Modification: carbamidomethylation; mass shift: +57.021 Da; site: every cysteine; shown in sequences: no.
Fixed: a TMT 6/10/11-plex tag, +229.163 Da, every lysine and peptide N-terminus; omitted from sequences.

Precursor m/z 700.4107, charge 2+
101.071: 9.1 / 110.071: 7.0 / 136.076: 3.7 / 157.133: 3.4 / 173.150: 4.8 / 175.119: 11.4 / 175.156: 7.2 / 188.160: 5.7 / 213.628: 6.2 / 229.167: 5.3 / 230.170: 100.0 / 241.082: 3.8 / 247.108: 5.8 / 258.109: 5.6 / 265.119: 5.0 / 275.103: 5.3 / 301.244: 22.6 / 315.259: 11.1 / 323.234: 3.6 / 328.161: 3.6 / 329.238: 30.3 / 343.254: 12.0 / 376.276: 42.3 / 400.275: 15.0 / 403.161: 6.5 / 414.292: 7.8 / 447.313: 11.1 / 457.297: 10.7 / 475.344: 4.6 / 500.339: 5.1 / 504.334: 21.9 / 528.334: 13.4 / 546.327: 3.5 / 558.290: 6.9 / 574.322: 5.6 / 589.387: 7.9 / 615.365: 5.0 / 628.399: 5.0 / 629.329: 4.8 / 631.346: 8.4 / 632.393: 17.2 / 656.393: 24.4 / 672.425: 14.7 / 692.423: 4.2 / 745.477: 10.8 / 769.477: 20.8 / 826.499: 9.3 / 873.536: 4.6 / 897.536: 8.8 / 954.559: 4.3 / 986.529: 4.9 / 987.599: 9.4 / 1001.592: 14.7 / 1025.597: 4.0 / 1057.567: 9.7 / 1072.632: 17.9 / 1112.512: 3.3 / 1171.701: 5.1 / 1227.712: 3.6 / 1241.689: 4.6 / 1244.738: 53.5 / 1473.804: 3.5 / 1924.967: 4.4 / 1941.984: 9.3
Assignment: IACGPPQAK
P(correct): 99%
Chemical formula: C56[13C]8H108N14[15N]2O16S | Theoretical neutral mass: 1398.8059 Da | Share of listed intensity explained: 37% | Bonds covered: 7 of 8 | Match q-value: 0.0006 | Protein match: Protein PRRC2C (PRRC2C, Q9Y520) | Position in protein: 221-229 | Taxon: Homo sapiens
Fragment assignments: 101.071 is imm(Q); 230.170 is cleaved tag; 315.259 is a1; 343.254 is b1; 376.276 is y1; 414.292 is b2; 447.313 is y2; 546.327 is a3; 574.322 is b3; 631.346 is b4; 672.425 is y4; 769.477 is y5; 826.499 is y6; 986.529 is y7; 1057.567 is y8

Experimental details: The origin of the sample is Homo sapiens. Conditions of this sample: material: esophageal biopsy; multiplexed: Barrett's esophagus, paired adjacent normal and non-Barrett's control biopsies. The protease used was trypsin. Mass spectrometer: Q Exactive HF-X. Charge deconvolution was applied to those fragments whose charge was readable.